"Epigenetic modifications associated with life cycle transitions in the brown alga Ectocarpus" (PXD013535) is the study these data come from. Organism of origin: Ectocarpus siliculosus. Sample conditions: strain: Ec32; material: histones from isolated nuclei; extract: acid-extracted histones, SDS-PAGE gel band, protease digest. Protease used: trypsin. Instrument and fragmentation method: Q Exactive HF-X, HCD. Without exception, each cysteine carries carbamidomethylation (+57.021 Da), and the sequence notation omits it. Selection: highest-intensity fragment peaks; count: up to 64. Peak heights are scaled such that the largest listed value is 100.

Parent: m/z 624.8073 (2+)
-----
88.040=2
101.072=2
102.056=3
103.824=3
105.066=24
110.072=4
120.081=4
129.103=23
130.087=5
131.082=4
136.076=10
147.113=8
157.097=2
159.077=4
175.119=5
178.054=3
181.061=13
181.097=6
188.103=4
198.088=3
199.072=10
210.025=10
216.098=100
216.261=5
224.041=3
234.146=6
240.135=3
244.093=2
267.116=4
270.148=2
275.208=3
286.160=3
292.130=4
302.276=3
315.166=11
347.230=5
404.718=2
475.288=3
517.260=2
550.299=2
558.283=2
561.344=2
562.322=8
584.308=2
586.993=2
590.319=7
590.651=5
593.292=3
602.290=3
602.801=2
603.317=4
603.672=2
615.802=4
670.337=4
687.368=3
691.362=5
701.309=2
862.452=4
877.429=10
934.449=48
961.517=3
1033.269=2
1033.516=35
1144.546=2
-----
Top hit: SQVGGEESQLSK
Confidence: 0.99
Other contenders: none
Modifications: none; Chemical formula: C50H85N15O22; Calculated monoisotopic mass: 1247.5994 Da; Intensity explained: 63%; Bond coverage: 9 of 11; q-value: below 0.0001; Taxon: Ectocarpus siliculosus; Observed mass: 1247.600 Da; Order not shown by the fragments: S1-Q2, G5-E6
Peak labels:
-----
88.040=2 = ?
101.072=2 = immonium Q
102.056=3 = immonium E
103.824=3 = ?
105.066=24 = ?
110.072=4 = ?
120.081=4 = ?
129.103=23 = y1-H2O
130.087=5 = y1-NH3
131.082=4 = ?
136.076=10 = ?
147.113=8 = y1
157.097=2 = VG internal
159.077=4 = ?
175.119=5 = ?
178.054=3 = ?
181.061=13 = ?
181.097=6 = ?
188.103=4 = a2
198.088=3 = b2-H2O
199.072=10 = b2-NH3
210.025=10 = ?
216.098=100 = b2
216.261=5 = ?
224.041=3 = ?
234.146=6 = y2
240.135=3 = ?
244.093=2 = GGE internal
267.116=4 = ?
270.148=2 = ?
275.208=3 = ?
286.160=3 = ?
292.130=4 = ?
302.276=3 = ?
315.166=11 = b3
347.230=5 = y3
404.718=2 = ?
475.288=3 = y4
517.260=2 = y10²⁺
550.299=2 = ?
558.283=2 = ?
561.344=2 = ?
562.322=8 = y5
584.308=2 = ?
586.993=2 = ?
590.319=7 = ?
590.651=5 = ?
593.292=3 = ?
602.290=3 = ?
602.801=2 = ?
603.317=4 = ?
603.672=2 = ?
615.802=4 = p-H2O²⁺
670.337=4 = ?
687.368=3 = ?
691.362=5 = y6
701.309=2 = ?
862.452=4 = ?
877.429=10 = y8
934.449=48 = y9
961.517=3 = ?
1033.269=2 = ?
1033.516=35 = y10
1144.546=2 = y11-NH3
-----